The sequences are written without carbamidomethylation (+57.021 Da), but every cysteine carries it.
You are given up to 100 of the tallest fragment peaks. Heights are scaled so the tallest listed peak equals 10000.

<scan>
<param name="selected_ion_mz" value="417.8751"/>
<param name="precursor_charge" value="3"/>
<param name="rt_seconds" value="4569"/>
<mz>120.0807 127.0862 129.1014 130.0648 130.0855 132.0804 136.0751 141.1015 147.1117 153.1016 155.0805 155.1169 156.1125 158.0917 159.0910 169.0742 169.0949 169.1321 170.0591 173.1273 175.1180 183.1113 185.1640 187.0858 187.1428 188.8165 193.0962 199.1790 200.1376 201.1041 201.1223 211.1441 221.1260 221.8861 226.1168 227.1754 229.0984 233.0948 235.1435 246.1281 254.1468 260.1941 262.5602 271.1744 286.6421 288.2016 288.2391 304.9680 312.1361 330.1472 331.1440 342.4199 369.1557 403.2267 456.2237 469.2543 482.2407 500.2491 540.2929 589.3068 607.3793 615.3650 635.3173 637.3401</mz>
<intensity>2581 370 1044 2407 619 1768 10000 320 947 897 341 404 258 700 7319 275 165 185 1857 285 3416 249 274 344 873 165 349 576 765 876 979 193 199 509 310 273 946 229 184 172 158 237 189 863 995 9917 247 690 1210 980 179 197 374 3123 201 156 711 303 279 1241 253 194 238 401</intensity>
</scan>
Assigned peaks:
ion	m/z
immonium Y	136.0751
y2	288.2016
immonium W	159.0910
y1	175.1180
y3	403.2267
y4	589.3068
b3-H2O	312.1361
y4-NH3 2+	286.6421
b3	330.1472
b2	229.0984
a2	201.1041
y2-NH3	271.1744
b5-H2O	482.2407
y1-NH3	158.0917
b5	500.2491
internal-MT	233.0948
Putative peptide: PMTLGYWDIR
Conf.: 99%
Modified residues: none; Molecular formula: C58H86N14O15S; Calculated monoisotopic mass: 1250.6118 Da; Precursor mass error: -6.6 ppm; Explained intensity: 63%; Backbone bonds with an ion: 7 of 9; Measured neutral mass: 1250.603 Da; Order not fixed by the main ion series: P1-M2, L4-G5

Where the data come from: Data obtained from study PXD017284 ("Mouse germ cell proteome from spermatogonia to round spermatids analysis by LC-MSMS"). Sample source (organism): Mus musculus. Sample details: material: male germ cells; fraction: fraction 5. The digesting enzyme was trypsin. These are HCD spectra acquired on Q Exactive HF.